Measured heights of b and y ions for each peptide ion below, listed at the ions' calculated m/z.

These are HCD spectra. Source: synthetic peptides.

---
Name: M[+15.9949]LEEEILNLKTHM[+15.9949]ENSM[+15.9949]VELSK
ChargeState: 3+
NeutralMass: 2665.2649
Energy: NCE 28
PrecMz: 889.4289
data:
  - {Mz: 147.113, intensity: 124, ann: "y1+"}
  - {Mz: 234.145, intensity: 249, ann: "y2+"}
  - {Mz: 261.127, intensity: 993, ann: "b2+"}
  - {Mz: 347.229, intensity: 197, ann: "y3+"}
  - {Mz: 390.169, intensity: 679, ann: "b3+"}
  - {Mz: 476.271, intensity: 150, ann: "y4+"}
  - {Mz: 519.212, intensity: 164, ann: "b4+"}
  - {Mz: 648.255, intensity: 272, ann: "b5+"}
  - {Mz: 668.797, intensity: 89, ann: "y11++"}
  - {Mz: 719.321, intensity: 226, ann: "y12++"}
  - {Mz: 761.339, intensity: 171, ann: "b6+"}
  - {Mz: 783.369, intensity: 246, ann: "y13++"}
  - {Mz: 809.407, intensity: 81, ann: "y7+"}
  - {Mz: 839.911, intensity: 186, ann: "y14++"}
  - {Mz: 896.932, intensity: 474, ann: "y15++"}
  - {Mz: 953.474, intensity: 750, ann: "y16++"}
  - {Mz: 1010.016, intensity: 679, ann: "y17++"}
  - {Mz: 1074.537, intensity: 560, ann: "y18++"}
  - {Mz: 1139.059, intensity: 832, ann: "y19++"}
  - {Mz: 1199.528, intensity: 105, ann: "y10+"}
  - {Mz: 1203.580, intensity: 999, ann: "y20++"}
  - {Mz: 1260.122, intensity: 129, ann: "y21++"}
  - {Mz: 1336.587, intensity: 117, ann: "y11+"}

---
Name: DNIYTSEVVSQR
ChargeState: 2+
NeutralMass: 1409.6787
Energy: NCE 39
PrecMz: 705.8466
data:
  - {Mz: 175.119, intensity: 177, ann: "y1+"}
  - {Mz: 230.077, intensity: 999, ann: "b2+"}
  - {Mz: 303.178, intensity: 35, ann: "y2+"}
  - {Mz: 343.161, intensity: 112, ann: "b3+"}
  - {Mz: 390.210, intensity: 150, ann: "y3+"}
  - {Mz: 489.278, intensity: 106, ann: "y4+"}
  - {Mz: 506.225, intensity: 7, ann: "b4+"}
  - {Mz: 588.346, intensity: 164, ann: "y5+"}
  - {Mz: 607.272, intensity: 6, ann: "b5+"}
  - {Mz: 717.389, intensity: 86, ann: "y6+"}
  - {Mz: 804.421, intensity: 225, ann: "y7+"}
  - {Mz: 905.469, intensity: 356, ann: "y8+"}
  - {Mz: 1068.532, intensity: 363, ann: "y9+"}
  - {Mz: 1181.616, intensity: 25, ann: "y10+"}

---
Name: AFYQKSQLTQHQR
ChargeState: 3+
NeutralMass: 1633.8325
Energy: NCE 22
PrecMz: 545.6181
data:
  - {Mz: 175.119, intensity: 10, ann: "y1+"}
  - {Mz: 219.113, intensity: 154, ann: "b2+"}
  - {Mz: 220.622, intensity: 8, ann: "y3++"}
  - {Mz: 284.651, intensity: 8, ann: "y4++"}
  - {Mz: 303.178, intensity: 29, ann: "y2+"}
  - {Mz: 335.175, intensity: 41, ann: "y5++"}
  - {Mz: 382.176, intensity: 27, ann: "b3+"}
  - {Mz: 391.717, intensity: 21, ann: "y6++"}
  - {Mz: 427.214, intensity: 7, ann: "b7++"}
  - {Mz: 440.236, intensity: 48, ann: "y3+"}
  - {Mz: 483.756, intensity: 19, ann: "b8++"}
  - {Mz: 499.262, intensity: 75, ann: "y8++"}
  - {Mz: 510.235, intensity: 21, ann: "b4+"}
  - {Mz: 534.280, intensity: 49, ann: "b9++"}
  - {Mz: 563.310, intensity: 121, ann: "y9++"}
  - {Mz: 568.295, intensity: 82, ann: "y4+"}
  - {Mz: 627.339, intensity: 200, ann: "y10++"}
  - {Mz: 638.330, intensity: 8, ann: "b5+"}
  - {Mz: 666.838, intensity: 28, ann: "b11++"}
  - {Mz: 669.343, intensity: 77, ann: "y5+"}
  - {Mz: 708.871, intensity: 999, ann: "y11++"}
  - {Mz: 730.868, intensity: 22, ann: "b12++"}
  - {Mz: 782.405, intensity: 61, ann: "y12++"}
  - {Mz: 853.420, intensity: 20, ann: "b7+"}
  - {Mz: 966.504, intensity: 21, ann: "b8+"}

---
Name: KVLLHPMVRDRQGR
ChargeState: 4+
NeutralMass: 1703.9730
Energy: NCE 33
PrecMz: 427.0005
data:
  - {Mz: 175.119, intensity: 420, ann: "y1+"}
  - {Mz: 228.171, intensity: 36, ann: "b2+"}
  - {Mz: 230.155, intensity: 14, ann: "b6+++"}
  - {Mz: 232.140, intensity: 59, ann: "y2+"}
  - {Mz: 258.654, intensity: 165, ann: "y4++"}
  - {Mz: 296.170, intensity: 10, ann: "y7+++"}
  - {Mz: 296.202, intensity: 13, ann: "b5++"}
  - {Mz: 316.167, intensity: 38, ann: "y5++"}
  - {Mz: 341.255, intensity: 17, ann: "b3+"}
  - {Mz: 360.199, intensity: 64, ann: "y3+"}
  - {Mz: 372.201, intensity: 484, ann: "y9+++"}
  - {Mz: 394.218, intensity: 22, ann: "y6++"}
  - {Mz: 417.888, intensity: 604, ann: "y10+++"}
  - {Mz: 443.752, intensity: 13, ann: "y7++"}
  - {Mz: 454.339, intensity: 26, ann: "b4+"}
  - {Mz: 455.582, intensity: 315, ann: "y11+++"}
  - {Mz: 493.277, intensity: 999, ann: "y12+++"}
  - {Mz: 509.272, intensity: 63, ann: "y8++"}
  - {Mz: 516.300, intensity: 87, ann: "y4+"}
  - {Mz: 526.300, intensity: 705, ann: "y13+++"}
  - {Mz: 557.799, intensity: 926, ann: "y9++"}
  - {Mz: 591.398, intensity: 21, ann: "b5+"}
  - {Mz: 626.328, intensity: 255, ann: "y10++"}
  - {Mz: 682.870, intensity: 162, ann: "y11++"}
  - {Mz: 739.412, intensity: 43, ann: "y12++"}

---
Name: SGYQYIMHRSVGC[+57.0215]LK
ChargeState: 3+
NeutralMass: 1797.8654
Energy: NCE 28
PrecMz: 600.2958
data:
  - {Mz: 145.061, intensity: 25, ann: "b2+"}
  - {Mz: 147.113, intensity: 75, ann: "y1+"}
  - {Mz: 260.197, intensity: 23, ann: "y2+"}
  - {Mz: 308.124, intensity: 60, ann: "b3+"}
  - {Mz: 410.229, intensity: 30, ann: "y7++"}
  - {Mz: 436.183, intensity: 38, ann: "b4+"}
  - {Mz: 477.249, intensity: 18, ann: "y4+"}
  - {Mz: 478.758, intensity: 77, ann: "y8++"}
  - {Mz: 544.279, intensity: 216, ann: "y9++"}
  - {Mz: 568.769, intensity: 16, ann: "b9++"}
  - {Mz: 600.821, intensity: 999, ann: "y10++"}
  - {Mz: 682.352, intensity: 608, ann: "y11++"}
  - {Mz: 746.382, intensity: 411, ann: "y12++"}
  - {Mz: 770.345, intensity: 21, ann: "b13++"}
  - {Mz: 827.913, intensity: 120, ann: "y13++"}
  - {Mz: 856.424, intensity: 73, ann: "y14++"}

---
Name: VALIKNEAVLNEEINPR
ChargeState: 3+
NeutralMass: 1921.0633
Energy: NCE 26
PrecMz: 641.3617
data:
  - {Mz: 171.113, intensity: 261, ann: "b2+"}
  - {Mz: 175.119, intensity: 49, ann: "y1+"}
  - {Mz: 272.172, intensity: 334, ann: "y2+"}
  - {Mz: 284.197, intensity: 206, ann: "b3+"}
  - {Mz: 384.734, intensity: 79, ann: "b7++"}
  - {Mz: 386.215, intensity: 391, ann: "y3+"}
  - {Mz: 397.281, intensity: 104, ann: "b4+"}
  - {Mz: 420.253, intensity: 163, ann: "b8++"}
  - {Mz: 436.217, intensity: 109, ann: "y7++"}
  - {Mz: 469.787, intensity: 150, ann: "b9++"}
  - {Mz: 492.759, intensity: 125, ann: "y8++"}
  - {Mz: 499.299, intensity: 573, ann: "y4+"}
  - {Mz: 525.376, intensity: 33, ann: "b5+"}
  - {Mz: 526.329, intensity: 53, ann: "b10++"}
  - {Mz: 542.293, intensity: 264, ann: "y9++"}
  - {Mz: 583.351, intensity: 65, ann: "b11++"}
  - {Mz: 628.341, intensity: 595, ann: "y5+"}
  - {Mz: 639.419, intensity: 46, ann: "b6+"}
  - {Mz: 647.872, intensity: 114, ann: "b12++"}
  - {Mz: 712.393, intensity: 29, ann: "b13++"}
  - {Mz: 757.384, intensity: 577, ann: "y6+"}
  - {Mz: 763.402, intensity: 86, ann: "y13++"}
  - {Mz: 768.461, intensity: 226, ann: "b7+"}
  - {Mz: 819.944, intensity: 79, ann: "y14++"}
  - {Mz: 839.499, intensity: 679, ann: "b8+"}
  - {Mz: 871.427, intensity: 999, ann: "y7+"}
  - {Mz: 876.486, intensity: 165, ann: "y15++"}
  - {Mz: 912.005, intensity: 35, ann: "y16++"}
  - {Mz: 938.567, intensity: 793, ann: "b9+"}
  - {Mz: 984.511, intensity: 342, ann: "y8+"}
  - {Mz: 1051.651, intensity: 193, ann: "b10+"}
  - {Mz: 1083.579, intensity: 63, ann: "y9+"}

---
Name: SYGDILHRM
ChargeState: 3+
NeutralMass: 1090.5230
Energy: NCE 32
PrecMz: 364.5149
data:
  - {Mz: 150.058, intensity: 20, ann: "y1+"}
  - {Mz: 222.113, intensity: 92, ann: "y3++"}
  - {Mz: 251.103, intensity: 45, ann: "b2+"}
  - {Mz: 278.655, intensity: 124, ann: "y4++"}
  - {Mz: 306.159, intensity: 230, ann: "y2+"}
  - {Mz: 335.197, intensity: 58, ann: "y5++"}
  - {Mz: 392.710, intensity: 41, ann: "y6++"}
  - {Mz: 421.221, intensity: 79, ann: "y7++"}
  - {Mz: 443.218, intensity: 954, ann: "y3+"}
  - {Mz: 556.302, intensity: 999, ann: "y4+"}
  - {Mz: 669.386, intensity: 240, ann: "y5+"}
  - {Mz: 784.413, intensity: 72, ann: "y6+"}
  - {Mz: 841.435, intensity: 139, ann: "y7+"}

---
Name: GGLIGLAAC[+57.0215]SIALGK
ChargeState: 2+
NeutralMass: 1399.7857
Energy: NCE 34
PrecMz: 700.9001
data:
  - {Mz: 115.050, intensity: 6, ann: "b2+"}
  - {Mz: 147.113, intensity: 56, ann: "y1+"}
  - {Mz: 204.134, intensity: 376, ann: "y2+"}
  - {Mz: 228.134, intensity: 999, ann: "b3+"}
  - {Mz: 317.218, intensity: 267, ann: "y3+"}
  - {Mz: 341.218, intensity: 115, ann: "b4+"}
  - {Mz: 374.705, intensity: 12, ann: "y7++"}
  - {Mz: 388.255, intensity: 480, ann: "y4+"}
  - {Mz: 398.240, intensity: 331, ann: "b5+"}
  - {Mz: 445.742, intensity: 11, ann: "y9++"}
  - {Mz: 501.340, intensity: 112, ann: "y5+"}
  - {Mz: 511.324, intensity: 65, ann: "b6+"}
  - {Mz: 582.361, intensity: 46, ann: "b7+"}
  - {Mz: 587.337, intensity: 14, ann: "y12++"}
  - {Mz: 588.372, intensity: 173, ann: "y6+"}
  - {Mz: 653.398, intensity: 27, ann: "b8+"}
  - {Mz: 748.402, intensity: 297, ann: "y7+"}
  - {Mz: 813.429, intensity: 10, ann: "b9+"}
  - {Mz: 819.439, intensity: 583, ann: "y8+"}
  - {Mz: 890.476, intensity: 760, ann: "y9+"}
  - {Mz: 900.461, intensity: 5, ann: "b10+"}
  - {Mz: 1003.560, intensity: 205, ann: "y10+"}
  - {Mz: 1013.545, intensity: 3, ann: "b11+"}
  - {Mz: 1060.582, intensity: 917, ann: "y11+"}
  - {Mz: 1084.582, intensity: 4, ann: "b12+"}
  - {Mz: 1173.666, intensity: 67, ann: "y12+"}

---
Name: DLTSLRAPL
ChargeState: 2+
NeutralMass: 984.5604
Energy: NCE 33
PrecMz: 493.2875
data:
  - {Mz: 132.102, intensity: 7, ann: "y1+"}
  - {Mz: 229.118, intensity: 384, ann: "b2+"}
  - {Mz: 229.155, intensity: 250, ann: "y2+"}
  - {Mz: 285.192, intensity: 3, ann: "y5++"}
  - {Mz: 300.192, intensity: 47, ann: "y3+"}
  - {Mz: 328.708, intensity: 21, ann: "y6++"}
  - {Mz: 330.166, intensity: 71, ann: "b3+"}
  - {Mz: 343.695, intensity: 2, ann: "b6++"}
  - {Mz: 379.232, intensity: 49, ann: "y7++"}
  - {Mz: 417.198, intensity: 5, ann: "b4+"}
  - {Mz: 427.740, intensity: 12, ann: "b8++"}
  - {Mz: 456.293, intensity: 167, ann: "y4+"}
  - {Mz: 569.377, intensity: 280, ann: "y5+"}
  - {Mz: 656.409, intensity: 620, ann: "y6+"}
  - {Mz: 686.383, intensity: 61, ann: "b6+"}
  - {Mz: 757.457, intensity: 999, ann: "y7+"}
  - {Mz: 854.473, intensity: 4, ann: "b8+"}
  - {Mz: 870.541, intensity: 2, ann: "y8+"}

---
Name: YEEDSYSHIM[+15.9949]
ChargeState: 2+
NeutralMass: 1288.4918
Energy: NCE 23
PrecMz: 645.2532
data:
  - {Mz: 166.053, intensity: 63, ann: "y1+"}
  - {Mz: 279.137, intensity: 46, ann: "y2+"}
  - {Mz: 293.113, intensity: 834, ann: "b2+"}
  - {Mz: 377.165, intensity: 5, ann: "y6++"}
  - {Mz: 416.196, intensity: 56, ann: "y3+"}
  - {Mz: 422.156, intensity: 143, ann: "b3+"}
  - {Mz: 434.679, intensity: 5, ann: "y7++"}
  - {Mz: 499.200, intensity: 37, ann: "y8++"}
  - {Mz: 503.228, intensity: 179, ann: "y4+"}
  - {Mz: 506.188, intensity: 9, ann: "b8++"}
  - {Mz: 537.183, intensity: 92, ann: "b4+"}
  - {Mz: 562.730, intensity: 11, ann: "b9++"}
  - {Mz: 563.721, intensity: 51, ann: "y9++"}
  - {Mz: 624.215, intensity: 43, ann: "b5+"}
  - {Mz: 666.292, intensity: 135, ann: "y5+"}
  - {Mz: 753.324, intensity: 192, ann: "y6+"}
  - {Mz: 787.278, intensity: 19, ann: "b6+"}
  - {Mz: 868.351, intensity: 342, ann: "y7+"}
  - {Mz: 874.310, intensity: 8, ann: "b7+"}
  - {Mz: 997.393, intensity: 999, ann: "y8+"}
  - {Mz: 1011.369, intensity: 27, ann: "b8+"}
  - {Mz: 1124.453, intensity: 45, ann: "b9+"}
  - {Mz: 1126.436, intensity: 139, ann: "y9+"}

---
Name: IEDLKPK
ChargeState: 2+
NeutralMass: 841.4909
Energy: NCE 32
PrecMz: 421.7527
data:
  - {Mz: 147.113, intensity: 999, ann: "y1+"}
  - {Mz: 243.134, intensity: 26, ann: "b2+"}
  - {Mz: 300.689, intensity: 278, ann: "y5++"}
  - {Mz: 600.372, intensity: 210, ann: "y5+"}
  - {Mz: 696.393, intensity: 523, ann: "b6+"}

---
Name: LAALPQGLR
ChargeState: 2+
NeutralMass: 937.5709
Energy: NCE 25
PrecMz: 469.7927
data:
  - {Mz: 175.119, intensity: 9, ann: "y1+"}
  - {Mz: 185.128, intensity: 292, ann: "b2+"}
  - {Mz: 237.145, intensity: 1, ann: "y4++"}
  - {Mz: 256.166, intensity: 532, ann: "b3+"}
  - {Mz: 285.672, intensity: 139, ann: "y5++"}
  - {Mz: 288.203, intensity: 2, ann: "y2+"}
  - {Mz: 342.214, intensity: 39, ann: "y6++"}
  - {Mz: 345.224, intensity: 18, ann: "y3+"}
  - {Mz: 369.250, intensity: 112, ann: "b4+"}
  - {Mz: 377.732, intensity: 11, ann: "y7++"}
  - {Mz: 413.251, intensity: 11, ann: "y8++"}
  - {Mz: 466.302, intensity: 2, ann: "b5+"}
  - {Mz: 473.283, intensity: 15, ann: "y4+"}
  - {Mz: 570.336, intensity: 999, ann: "y5+"}
  - {Mz: 594.361, intensity: 2, ann: "b6+"}
  - {Mz: 651.382, intensity: 1, ann: "b7+"}
  - {Mz: 683.420, intensity: 94, ann: "y6+"}
  - {Mz: 754.457, intensity: 333, ann: "y7+"}
  - {Mz: 764.466, intensity: 2, ann: "b8+"}
  - {Mz: 825.494, intensity: 74, ann: "y8+"}

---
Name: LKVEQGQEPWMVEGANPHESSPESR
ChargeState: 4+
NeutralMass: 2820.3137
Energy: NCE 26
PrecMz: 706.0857
data:
  - {Mz: 175.119, intensity: 119, ann: "y1+"}
  - {Mz: 242.186, intensity: 63, ann: "b2+"}
  - {Mz: 262.151, intensity: 103, ann: "y2+"}
  - {Mz: 456.743, intensity: 51, ann: "b8++"}
  - {Mz: 464.710, intensity: 69, ann: "y8++"}
  - {Mz: 470.297, intensity: 47, ann: "b4+"}
  - {Mz: 488.246, intensity: 124, ann: "y4+"}
  - {Mz: 499.231, intensity: 76, ann: "y14+++"}
  - {Mz: 505.269, intensity: 66, ann: "b9++"}
  - {Mz: 513.236, intensity: 196, ann: "y9++"}
  - {Mz: 570.257, intensity: 49, ann: "y10++"}
  - {Mz: 575.278, intensity: 102, ann: "y5+"}
  - {Mz: 598.309, intensity: 99, ann: "b10++"}
  - {Mz: 605.776, intensity: 64, ann: "y11++"}
  - {Mz: 634.287, intensity: 559, ann: "y12++"}
  - {Mz: 637.288, intensity: 317, ann: "y17+++"}
  - {Mz: 662.310, intensity: 137, ann: "y6+"}
  - {Mz: 663.829, intensity: 144, ann: "b11++"}
  - {Mz: 698.808, intensity: 859, ann: "y13++"}
  - {Mz: 713.363, intensity: 91, ann: "b12++"}
  - {Mz: 748.342, intensity: 999, ann: "y14++"}
  - {Mz: 783.436, intensity: 109, ann: "b7+"}
  - {Mz: 791.353, intensity: 127, ann: "y7+"}
  - {Mz: 813.862, intensity: 567, ann: "y15++"}
  - {Mz: 903.417, intensity: 205, ann: "y24+++"}
  - {Mz: 906.902, intensity: 108, ann: "y16++"}
  - {Mz: 912.479, intensity: 298, ann: "b8+"}
  - {Mz: 955.429, intensity: 161, ann: "y17++"}
  - {Mz: 1025.465, intensity: 180, ann: "y9+"}
  - {Mz: 1195.611, intensity: 101, ann: "b10+"}
  - {Mz: 1326.651, intensity: 52, ann: "b11+"}